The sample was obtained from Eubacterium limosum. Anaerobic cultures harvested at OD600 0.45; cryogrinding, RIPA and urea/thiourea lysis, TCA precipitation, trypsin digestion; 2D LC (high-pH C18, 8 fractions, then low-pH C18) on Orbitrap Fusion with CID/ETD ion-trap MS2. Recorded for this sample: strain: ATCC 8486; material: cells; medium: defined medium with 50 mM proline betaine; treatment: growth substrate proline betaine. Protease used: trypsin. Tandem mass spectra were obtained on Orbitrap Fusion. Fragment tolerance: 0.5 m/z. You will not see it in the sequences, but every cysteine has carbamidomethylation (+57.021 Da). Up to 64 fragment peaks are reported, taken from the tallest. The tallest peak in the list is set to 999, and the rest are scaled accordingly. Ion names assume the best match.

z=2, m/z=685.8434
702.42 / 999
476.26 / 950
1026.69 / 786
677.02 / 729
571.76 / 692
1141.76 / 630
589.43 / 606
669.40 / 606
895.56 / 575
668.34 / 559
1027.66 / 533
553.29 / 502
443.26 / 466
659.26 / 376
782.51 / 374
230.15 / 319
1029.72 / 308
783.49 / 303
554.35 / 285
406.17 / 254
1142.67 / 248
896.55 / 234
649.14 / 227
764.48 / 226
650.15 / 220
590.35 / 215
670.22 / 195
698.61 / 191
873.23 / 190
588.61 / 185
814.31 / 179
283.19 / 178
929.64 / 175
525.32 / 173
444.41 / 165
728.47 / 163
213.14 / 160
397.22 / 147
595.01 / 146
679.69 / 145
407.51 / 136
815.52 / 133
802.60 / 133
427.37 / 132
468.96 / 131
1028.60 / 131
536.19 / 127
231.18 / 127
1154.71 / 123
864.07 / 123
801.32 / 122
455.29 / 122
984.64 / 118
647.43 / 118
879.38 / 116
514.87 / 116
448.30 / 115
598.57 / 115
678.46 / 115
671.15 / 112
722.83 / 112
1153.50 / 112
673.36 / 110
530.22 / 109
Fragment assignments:
- 213.14: b2-NH3
- 230.15: b2
- 476.26: y4
- 553.29: b5-NH3
- 571.76: y10++
- 589.43: y5
- 590.35: y5 M+1
- 669.40: b6
- 670.22: b6 M+1
- 677.02: prec-H2O++
- 702.42: y6
- 764.48: b7-H2O
- 782.51: b7
- 895.56: b8
- 896.55: b8 M+1
- 929.64: y8
- 1026.69: y9
- 1027.66: y9 M+1
- 1141.76: y10
- 1142.67: y10 M+1
- 1153.50: b10
ID: NDDPQVLIEEAK [99%]
PTMs: none
Theoretical neutral mass: 1369.6725 Da
Error: -0.2 ppm
Share of listed intensity explained: 56%
Precursor neutral mass: 1369.672 Da
Residues the ladder does not order: N1-D2, Q5-V6, A11-K12